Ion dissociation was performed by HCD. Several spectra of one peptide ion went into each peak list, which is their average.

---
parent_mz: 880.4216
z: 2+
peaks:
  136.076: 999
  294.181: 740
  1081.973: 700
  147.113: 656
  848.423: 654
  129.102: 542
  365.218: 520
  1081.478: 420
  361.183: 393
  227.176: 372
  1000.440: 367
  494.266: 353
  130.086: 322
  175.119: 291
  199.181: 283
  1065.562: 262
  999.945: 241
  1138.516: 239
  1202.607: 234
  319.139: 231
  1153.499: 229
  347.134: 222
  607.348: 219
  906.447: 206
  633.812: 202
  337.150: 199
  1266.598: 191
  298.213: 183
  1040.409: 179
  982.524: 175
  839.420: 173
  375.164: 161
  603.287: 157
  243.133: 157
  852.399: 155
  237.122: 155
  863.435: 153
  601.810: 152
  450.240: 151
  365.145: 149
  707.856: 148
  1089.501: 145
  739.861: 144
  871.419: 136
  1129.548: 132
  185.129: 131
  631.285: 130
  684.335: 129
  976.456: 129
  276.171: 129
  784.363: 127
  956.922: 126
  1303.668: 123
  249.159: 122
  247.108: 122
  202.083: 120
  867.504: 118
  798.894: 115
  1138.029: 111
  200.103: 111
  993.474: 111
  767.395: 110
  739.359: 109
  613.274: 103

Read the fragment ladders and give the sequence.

For precursor m/z 880.4216 and charge 2+: neutral mass 1758.829 Da.

y series, C-terminal end first, starting from the mass of water plus a proton (19.018):
y1 147.113: +128.095 = K
y2 294.181: +147.068 = F
y3 365.218: +71.037 = A
y4 494.266: +129.048 = E
y5 607.348: +113.082 = L/I
y7 867.504: +260.156 = a gap that fits F + L/I (order open)
y8 982.524: +115.020 = D
y9 1129.548: +147.024 = M(+15.99)
Subtract the last y ion from the whole peptide (MH+): 630.29 = a gap that this step does not resolve

b ladder as read from the N-terminus, with a proton (1.007) as the base:
b 631.285: +630.278 = a gap that this step does not resolve
b 1040.409: +409.124 = a gap that this step does not resolve
b 1153.499: +113.090 = L/I
b 1266.598: +113.099 = L/I

Across the two ladders, b 1040.409 to the complement of y 867.504: 147.07 = F

Partial sequence: (630.278 Da)M[Oxidation]DFLLEAFK. Leu and Ile weigh the same, so both are written L.

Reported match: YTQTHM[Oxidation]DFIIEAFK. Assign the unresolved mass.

YTQTH weighs 630.276, for the gap of 630.278.
Peptide mass: 1758.829 Da (calculated).

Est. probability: 99%
Annotated peaks: 147.113 y1 | 294.181 y2 | 365.218 y3 | 494.266 y4 | 607.348 y5 | 867.504 y7 | 982.524 y8 | 1129.548 y9 | 684.335 y11^2+ | 798.894 y13^2+ | 631.285 b5 | 1040.409 b8 | 1153.499 b9 | 1266.598 b10 | 129.102 y1-H2O | 130.086 y1-NH3 | 276.171 y2-H2O | 1065.562 y9-CH4SO | 1202.607 y10-CH4SO | 1303.668 y11-CH4SO | 739.359 y12-H2O^2+ | 739.861 y12-NH3^2+ | 247.108 b2-H2O | 375.164 b3-H2O | 613.274 b5-H2O | 1089.501 b9-CH4SO | 237.122 a2 | 603.287 a5 | 848.423 p-CH4SO^2+ | 871.419 p-H2O^2+ | 199.181 II-CO internal | 227.176 II internal | 243.133 IE internal | 136.076 imm Y